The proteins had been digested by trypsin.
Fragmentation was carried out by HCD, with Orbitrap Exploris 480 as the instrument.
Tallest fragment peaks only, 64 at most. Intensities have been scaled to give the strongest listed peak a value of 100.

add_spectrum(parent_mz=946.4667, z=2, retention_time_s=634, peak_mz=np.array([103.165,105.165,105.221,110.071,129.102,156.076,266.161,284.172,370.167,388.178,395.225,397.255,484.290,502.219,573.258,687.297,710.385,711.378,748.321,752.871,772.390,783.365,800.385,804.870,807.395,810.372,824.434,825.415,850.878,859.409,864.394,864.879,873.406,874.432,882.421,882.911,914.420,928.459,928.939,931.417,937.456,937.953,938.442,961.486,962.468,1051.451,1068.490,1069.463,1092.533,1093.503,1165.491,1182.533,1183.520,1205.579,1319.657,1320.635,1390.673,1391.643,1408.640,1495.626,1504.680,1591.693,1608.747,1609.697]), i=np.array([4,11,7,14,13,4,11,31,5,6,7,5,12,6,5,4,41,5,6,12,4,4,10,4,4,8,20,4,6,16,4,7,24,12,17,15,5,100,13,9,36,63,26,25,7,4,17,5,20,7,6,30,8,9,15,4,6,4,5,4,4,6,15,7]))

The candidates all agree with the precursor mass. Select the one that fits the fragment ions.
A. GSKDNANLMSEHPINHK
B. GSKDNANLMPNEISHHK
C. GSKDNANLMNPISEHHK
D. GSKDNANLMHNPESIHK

D

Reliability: near certain, 99%
Interpreted peaks:
* 110.07 = H immonium
* 129.10 = y(1)-H2O
* 266.16 = y(2)-H2O
* 284.17 = y(2)
* 370.17 = b(4)-H2O
* 388.18 = b(4)
* 397.26 = y(3)
* 484.29 = y(4)
* 502.22 = b(5)
* 573.26 = b(6)
* 687.30 = b(7)
* 710.39 = y(6)
* 748.32 = b(14) 2+
* 752.87 = y(13) 2+
* 772.39 = a(8)
* 783.37 = b(8)-NH3
* 800.39 = b(8)
* 804.87 = b(15) 2+
* 807.40 = y(7)-NH3
* 810.37 = y(14) 2+
* 824.43 = y(7)
* 864.39 = b(16)-H2O 2+
* 864.88 = b(16)-NH3 2+
* 873.41 = b(16) 2+
* 874.43 = y(15) 2+
* 914.42 = b(9)-NH3
* 931.42 = b(9)
* 937.46 = precursor-H2O 2+
* 937.95 = precursor-NH3 2+
* 961.49 = y(8)
* 1051.45 = b(10)-NH3
* 1068.49 = b(10)
* 1092.53 = y(9)
* 1165.49 = b(11)-NH3
* 1182.53 = b(11)
* 1319.66 = y(11)
* 1390.67 = y(12)
* 1408.64 = b(13)
* 1591.69 = b(15)-NH3
* 1608.75 = b(15)